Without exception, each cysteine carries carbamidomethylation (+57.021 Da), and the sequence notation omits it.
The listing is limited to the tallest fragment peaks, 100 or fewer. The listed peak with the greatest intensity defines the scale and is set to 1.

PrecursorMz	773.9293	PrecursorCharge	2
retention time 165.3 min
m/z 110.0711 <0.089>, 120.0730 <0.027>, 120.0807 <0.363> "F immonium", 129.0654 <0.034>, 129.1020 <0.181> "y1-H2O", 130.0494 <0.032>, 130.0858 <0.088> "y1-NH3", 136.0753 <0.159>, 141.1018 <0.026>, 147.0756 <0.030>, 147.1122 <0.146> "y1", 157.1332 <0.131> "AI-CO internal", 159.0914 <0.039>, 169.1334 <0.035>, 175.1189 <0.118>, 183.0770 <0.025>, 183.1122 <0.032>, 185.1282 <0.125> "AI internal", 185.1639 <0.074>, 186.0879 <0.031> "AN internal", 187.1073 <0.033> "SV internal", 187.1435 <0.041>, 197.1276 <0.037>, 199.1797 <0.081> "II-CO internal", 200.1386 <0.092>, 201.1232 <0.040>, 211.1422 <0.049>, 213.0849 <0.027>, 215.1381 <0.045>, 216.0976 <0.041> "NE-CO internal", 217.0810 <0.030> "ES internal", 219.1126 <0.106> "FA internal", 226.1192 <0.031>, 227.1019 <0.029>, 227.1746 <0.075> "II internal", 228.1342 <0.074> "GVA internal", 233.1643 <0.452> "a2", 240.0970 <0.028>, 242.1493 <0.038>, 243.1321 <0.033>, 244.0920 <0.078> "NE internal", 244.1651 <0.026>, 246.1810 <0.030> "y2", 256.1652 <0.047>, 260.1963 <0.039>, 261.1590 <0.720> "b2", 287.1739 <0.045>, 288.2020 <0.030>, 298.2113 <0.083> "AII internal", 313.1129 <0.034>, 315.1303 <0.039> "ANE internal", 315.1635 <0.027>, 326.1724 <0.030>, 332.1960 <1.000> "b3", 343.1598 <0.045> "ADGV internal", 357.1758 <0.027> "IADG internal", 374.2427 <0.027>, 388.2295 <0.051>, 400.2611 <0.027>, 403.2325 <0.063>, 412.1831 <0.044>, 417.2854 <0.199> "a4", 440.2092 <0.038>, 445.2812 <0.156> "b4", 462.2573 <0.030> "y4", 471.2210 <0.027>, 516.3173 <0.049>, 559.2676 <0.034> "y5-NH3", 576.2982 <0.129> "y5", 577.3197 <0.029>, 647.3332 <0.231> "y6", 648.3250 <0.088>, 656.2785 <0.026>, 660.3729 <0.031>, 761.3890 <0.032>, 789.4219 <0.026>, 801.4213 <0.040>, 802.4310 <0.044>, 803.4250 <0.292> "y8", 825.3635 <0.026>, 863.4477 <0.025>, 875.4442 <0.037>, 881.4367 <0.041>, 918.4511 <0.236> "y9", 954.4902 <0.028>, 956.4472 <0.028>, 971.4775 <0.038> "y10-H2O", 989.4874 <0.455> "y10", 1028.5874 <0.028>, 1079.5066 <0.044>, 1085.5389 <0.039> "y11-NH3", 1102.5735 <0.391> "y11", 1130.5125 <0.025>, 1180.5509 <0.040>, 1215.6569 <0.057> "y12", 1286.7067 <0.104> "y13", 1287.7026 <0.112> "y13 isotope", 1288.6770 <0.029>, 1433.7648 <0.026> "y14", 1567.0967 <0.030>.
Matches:
1. IFAIIADGVANESVK	0.99
Mods: none
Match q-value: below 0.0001
Protein match: Importin-5 (kpnb3, B8JHR9)
Residues: 1034-1048
Neutral mass: 1545.844 Da
Stretches of unproven order: G8-V9, E12-S13

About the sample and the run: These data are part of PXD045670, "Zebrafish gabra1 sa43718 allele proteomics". Species: Danio rerio. TCA precipitation, PreOmics iST tryptic digestion, C18 nanoLC (180 min gradient), Q Exactive Plus DDA top10 positive mode, label-free spectral counts. Experimental condition: material: whole brain homogenate. Cleaved with trypsin.